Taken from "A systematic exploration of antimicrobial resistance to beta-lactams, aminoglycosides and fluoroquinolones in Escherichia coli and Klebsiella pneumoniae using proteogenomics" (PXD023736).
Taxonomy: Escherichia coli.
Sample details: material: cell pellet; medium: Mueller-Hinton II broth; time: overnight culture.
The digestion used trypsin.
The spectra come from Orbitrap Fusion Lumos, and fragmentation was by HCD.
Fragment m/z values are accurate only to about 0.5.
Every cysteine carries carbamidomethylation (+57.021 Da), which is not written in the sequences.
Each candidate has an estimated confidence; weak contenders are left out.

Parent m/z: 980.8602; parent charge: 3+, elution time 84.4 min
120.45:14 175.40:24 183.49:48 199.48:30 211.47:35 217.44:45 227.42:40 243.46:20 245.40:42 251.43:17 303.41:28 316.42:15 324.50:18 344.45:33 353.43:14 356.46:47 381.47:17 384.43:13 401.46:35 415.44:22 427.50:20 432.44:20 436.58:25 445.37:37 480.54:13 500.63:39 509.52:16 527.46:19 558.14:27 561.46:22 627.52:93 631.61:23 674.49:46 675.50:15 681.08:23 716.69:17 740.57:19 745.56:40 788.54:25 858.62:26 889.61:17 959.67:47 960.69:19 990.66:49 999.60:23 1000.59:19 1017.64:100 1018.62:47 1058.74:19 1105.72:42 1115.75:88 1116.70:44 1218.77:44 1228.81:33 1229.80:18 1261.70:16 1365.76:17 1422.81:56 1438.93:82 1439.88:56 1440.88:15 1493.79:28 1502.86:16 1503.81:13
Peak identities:
| m/z | ion |
|---|---|
| 175.40 | y(1)+ +R |
| 303.41 | y(2)+ +Q |
| 432.44 | y(3)+ +E |
| 561.46 | y(4)+ +E |
| 745.56 | y(6)+ +AL |
| 858.62 | y(7)+ +L |
| 959.67 | y(8)+ +T |
| 480.54 | y(8)++ |
| 1058.74 | y(9)+ +V |
| 1115.75 | y(10)+ +G |
| 1228.81 | y(11)+ +L |
| 1438.93 | y(13)+ +PI |
| 251.43 | b(2)+ +HL |
| 527.46 | b(4)+ +EF |
| 788.54 | b(6)+ +FN |
| 889.61 | b(7)+ +T |
| 445.37 | b(7)++ |
| 1017.64 | b(8)+ +Q |
| 509.52 | b(8)++ |
| 558.14 | b(9)++ +P |
| 1261.70 | b(10)+ +F |
| 631.61 | b(10)++ |
| 681.08 | b(11)++ +V |
| 716.69 | b(12)++ +A |
| 1502.86 | b(13)+ +A |
| 999.60 | b(8)-H2O+ |
| 674.49 | y(5)+ or b(5)+ |
| 960.69 | y(8)+ isotope |
| 1018.62 | b(8)+ isotope |
| 1116.70 | y(10)+ isotope |
| 1229.80 | y(11)+ isotope |
| 1439.88 | y(13)+ isotope |
| 1503.81 | b(13)+ isotope |
Matches:
#1 HLEFFNTQPFVAAPILGVTLALEEQR [0.99]
Calculated monoisotopic mass: 2939.5545 Da | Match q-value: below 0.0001 | Neutral mass: 2939.559 Da | Order not shown by the fragments: H1-L2, E3-F4, F5-N6, P14-I15, A21-L22